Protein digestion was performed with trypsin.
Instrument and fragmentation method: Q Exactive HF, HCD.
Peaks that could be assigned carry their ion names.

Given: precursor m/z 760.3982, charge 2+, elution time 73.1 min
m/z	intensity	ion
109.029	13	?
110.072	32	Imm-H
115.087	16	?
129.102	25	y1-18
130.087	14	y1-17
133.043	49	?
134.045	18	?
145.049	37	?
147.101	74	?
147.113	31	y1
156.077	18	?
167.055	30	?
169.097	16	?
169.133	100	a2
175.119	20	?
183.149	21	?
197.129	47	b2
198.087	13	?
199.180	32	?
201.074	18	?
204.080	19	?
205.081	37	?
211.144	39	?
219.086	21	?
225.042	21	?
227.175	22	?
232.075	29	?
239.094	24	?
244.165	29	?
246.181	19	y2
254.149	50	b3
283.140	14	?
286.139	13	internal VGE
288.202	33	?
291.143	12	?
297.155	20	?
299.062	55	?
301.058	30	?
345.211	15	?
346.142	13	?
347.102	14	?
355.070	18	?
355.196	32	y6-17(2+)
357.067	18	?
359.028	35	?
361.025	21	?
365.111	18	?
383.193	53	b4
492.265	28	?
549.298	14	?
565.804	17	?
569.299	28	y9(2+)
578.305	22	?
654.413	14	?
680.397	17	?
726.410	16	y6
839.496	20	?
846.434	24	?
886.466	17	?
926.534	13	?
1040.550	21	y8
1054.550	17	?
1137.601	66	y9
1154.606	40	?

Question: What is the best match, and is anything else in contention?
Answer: PVGEPWQHTLEVK
Est. probability: 99%

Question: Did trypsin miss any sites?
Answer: None.

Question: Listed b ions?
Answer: b2, b3 and b4.

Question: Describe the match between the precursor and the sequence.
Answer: m/z calculated: 760.3988. Resulting error: -0.8 ppm.

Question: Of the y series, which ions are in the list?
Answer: y1, y2, y6, y8 and y9.